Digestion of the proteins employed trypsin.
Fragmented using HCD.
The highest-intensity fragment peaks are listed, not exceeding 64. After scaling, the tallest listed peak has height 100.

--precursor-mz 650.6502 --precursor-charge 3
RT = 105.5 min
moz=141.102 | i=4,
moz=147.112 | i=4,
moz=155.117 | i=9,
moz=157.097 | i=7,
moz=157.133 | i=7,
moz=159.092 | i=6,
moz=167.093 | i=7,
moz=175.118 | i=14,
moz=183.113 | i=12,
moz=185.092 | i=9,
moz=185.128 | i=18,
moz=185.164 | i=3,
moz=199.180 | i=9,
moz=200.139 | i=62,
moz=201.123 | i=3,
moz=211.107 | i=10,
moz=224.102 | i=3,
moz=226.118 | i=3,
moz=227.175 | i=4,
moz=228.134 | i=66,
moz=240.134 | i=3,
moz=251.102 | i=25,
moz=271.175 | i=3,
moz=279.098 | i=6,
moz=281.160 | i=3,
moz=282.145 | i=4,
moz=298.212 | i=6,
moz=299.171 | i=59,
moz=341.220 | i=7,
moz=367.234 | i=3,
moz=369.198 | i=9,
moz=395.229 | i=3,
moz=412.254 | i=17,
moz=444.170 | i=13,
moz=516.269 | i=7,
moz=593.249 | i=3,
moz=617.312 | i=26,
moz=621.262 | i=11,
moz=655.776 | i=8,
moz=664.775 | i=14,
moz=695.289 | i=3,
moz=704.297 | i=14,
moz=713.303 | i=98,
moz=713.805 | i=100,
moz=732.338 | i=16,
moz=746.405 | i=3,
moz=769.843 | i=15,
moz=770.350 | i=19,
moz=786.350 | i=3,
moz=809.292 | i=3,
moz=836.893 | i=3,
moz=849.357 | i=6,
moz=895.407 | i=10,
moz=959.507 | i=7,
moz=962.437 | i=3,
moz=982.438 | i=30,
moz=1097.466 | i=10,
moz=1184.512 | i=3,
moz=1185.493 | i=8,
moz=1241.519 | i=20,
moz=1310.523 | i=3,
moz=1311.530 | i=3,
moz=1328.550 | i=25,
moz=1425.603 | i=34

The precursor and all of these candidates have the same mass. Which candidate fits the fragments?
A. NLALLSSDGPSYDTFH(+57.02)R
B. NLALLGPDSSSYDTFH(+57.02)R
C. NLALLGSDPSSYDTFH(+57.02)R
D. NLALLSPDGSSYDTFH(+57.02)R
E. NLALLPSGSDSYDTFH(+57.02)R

Choice E (NLALLPSGSDSYDTFH(+57.02)R).

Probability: 90%
Fragment assignments: PS-CO internal (157.097), LA-CO internal (157.133), y(1) (175.118), PS internal (185.092), LA internal (185.128), LL-CO internal (199.180), a(2) (200.139), b(2)-NH3 (211.107), LL internal (227.175), b(2) (228.134), SY internal (251.102), a(3) (271.175), YD internal (279.098), b(3)-H2O (281.160), b(3)-NH3 (282.145), LAL internal (298.212), b(3) (299.171), y(2) (369.198), b(4)-NH3 (395.229), b(4) (412.254), PSGSD internal (444.170), y(3) (516.269), y(4) (617.312), y(10)++ (621.262), y(11)-H2O++ (655.776), y(11)++ (664.775), y(12)-H2O++ (704.297), y(12)++ (713.303), y(12)++ isotope (713.805), y(5) (732.338), y(13)++ (769.843), y(13)++ isotope (770.350), y(6) (895.407), y(7) (982.438), y(8) (1097.466), y(10) (1241.519), y(11)-H2O (1310.523), y(11)-NH3 (1311.530), y(11) (1328.550), y(12) (1425.603)